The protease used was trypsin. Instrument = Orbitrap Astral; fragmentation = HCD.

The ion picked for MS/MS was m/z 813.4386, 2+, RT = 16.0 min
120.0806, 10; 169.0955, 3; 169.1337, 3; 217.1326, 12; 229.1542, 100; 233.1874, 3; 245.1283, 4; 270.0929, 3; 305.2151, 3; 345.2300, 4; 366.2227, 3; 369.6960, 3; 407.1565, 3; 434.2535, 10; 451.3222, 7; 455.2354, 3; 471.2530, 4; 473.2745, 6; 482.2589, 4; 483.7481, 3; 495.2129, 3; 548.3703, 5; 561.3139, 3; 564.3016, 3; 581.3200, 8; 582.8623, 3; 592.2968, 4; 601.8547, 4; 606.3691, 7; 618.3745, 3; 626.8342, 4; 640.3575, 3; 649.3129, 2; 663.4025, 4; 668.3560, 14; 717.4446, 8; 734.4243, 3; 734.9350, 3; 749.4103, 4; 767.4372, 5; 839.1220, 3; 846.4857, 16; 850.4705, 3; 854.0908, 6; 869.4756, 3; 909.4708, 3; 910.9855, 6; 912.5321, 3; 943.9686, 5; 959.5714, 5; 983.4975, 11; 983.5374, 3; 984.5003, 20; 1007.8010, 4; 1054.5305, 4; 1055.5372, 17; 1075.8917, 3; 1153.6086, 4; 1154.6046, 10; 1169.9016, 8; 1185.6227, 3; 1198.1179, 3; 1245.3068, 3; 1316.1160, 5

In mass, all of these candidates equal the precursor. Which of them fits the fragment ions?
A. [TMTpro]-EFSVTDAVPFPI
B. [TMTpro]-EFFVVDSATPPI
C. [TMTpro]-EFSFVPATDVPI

Final answer: A, [TMTpro]-EFSVTDAVPFPI. Compare the matched b and y ions: 9 for A, 3 for B and 4 for C.

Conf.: 0.99
Assigned peaks: 229.1542: y2+, 473.2745: y4+, 434.2535: b1+, 581.3200: b2+, 668.3560: b3+, 767.4372: b4+, 983.4975: b6+, 1054.5305: b7+, 1153.6086: b8+, 749.4103: b4-H2O+, 850.4705: b5-H2O+, 640.3575: a3+, 217.1326: int. PF-CO, 245.1283: int. PF, 120.0806: immonium F, 305.2151: cleaved tag